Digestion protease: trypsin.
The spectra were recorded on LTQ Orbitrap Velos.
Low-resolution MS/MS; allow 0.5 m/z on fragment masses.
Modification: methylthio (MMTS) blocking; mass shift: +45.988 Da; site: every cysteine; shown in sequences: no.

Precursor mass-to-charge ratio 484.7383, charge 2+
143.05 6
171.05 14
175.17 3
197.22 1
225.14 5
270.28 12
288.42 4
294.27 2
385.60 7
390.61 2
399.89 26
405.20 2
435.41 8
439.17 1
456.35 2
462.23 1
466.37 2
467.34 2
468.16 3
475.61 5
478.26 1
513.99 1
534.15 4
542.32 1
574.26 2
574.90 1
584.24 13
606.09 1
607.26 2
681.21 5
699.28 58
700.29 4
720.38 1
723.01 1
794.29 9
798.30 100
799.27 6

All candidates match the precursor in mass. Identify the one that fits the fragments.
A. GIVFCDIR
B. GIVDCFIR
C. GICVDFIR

B. Matches (b and y ions) = 10 for A, 14 for B and 10 for C.

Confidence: very high
Marked peaks: 175.17 [y(1) +R] | 435.41 [y(3) +FI] | 584.24 [y(4) +C] | 699.28 [y(5) +D] | 798.30 [y(6) +V] | 399.89 [y(6)^2+] | 171.05 [b(2) +GI] | 270.28 [b(3) +V] | 534.15 [b(5) +DC] | 681.21 [b(6) +F] | 794.29 [b(7) +I] | 143.05 [a(2)] | 700.29 [y(5) M+1] | 799.27 [y(6) M+1]